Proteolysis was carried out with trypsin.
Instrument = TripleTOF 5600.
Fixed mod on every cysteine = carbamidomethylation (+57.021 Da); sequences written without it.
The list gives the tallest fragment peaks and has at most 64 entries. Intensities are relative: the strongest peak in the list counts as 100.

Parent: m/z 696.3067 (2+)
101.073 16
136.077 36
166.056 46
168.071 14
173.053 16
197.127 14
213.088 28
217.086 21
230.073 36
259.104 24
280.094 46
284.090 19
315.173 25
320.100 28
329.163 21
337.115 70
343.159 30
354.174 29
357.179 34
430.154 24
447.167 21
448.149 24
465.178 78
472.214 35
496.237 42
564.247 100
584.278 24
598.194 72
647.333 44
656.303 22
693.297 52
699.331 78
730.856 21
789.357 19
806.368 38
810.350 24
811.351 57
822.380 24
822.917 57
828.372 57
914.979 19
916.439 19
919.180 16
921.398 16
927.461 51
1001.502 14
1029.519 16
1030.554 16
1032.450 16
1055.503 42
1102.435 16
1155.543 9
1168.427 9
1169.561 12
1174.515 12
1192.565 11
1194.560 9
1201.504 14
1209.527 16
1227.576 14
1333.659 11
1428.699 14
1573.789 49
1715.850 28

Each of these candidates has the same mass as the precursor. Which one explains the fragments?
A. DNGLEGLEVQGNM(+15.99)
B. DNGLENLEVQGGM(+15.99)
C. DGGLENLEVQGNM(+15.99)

Best fit: C

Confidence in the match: very strong, 99%
Assignments: 166.056 is y(1), 173.053 is b(2), 230.073 is b(3), 280.094 is y(2), 337.115 is y(3), 343.159 is b(4), 357.179 is internal LEN, 447.167 is y(4)-H2O, 448.149 is y(4)-NH3, 465.178 is y(4), 564.247 is y(5), 693.297 is y(6), 699.331 is b(7), 789.357 is y(7)-NH3, 806.368 is y(7), 810.350 is b(8)-H2O, 811.351 is b(8)-NH3, 828.372 is b(8), 1032.450 is y(9)-NH3, 1055.503 is b(10), 1209.527 is b(12)-NH3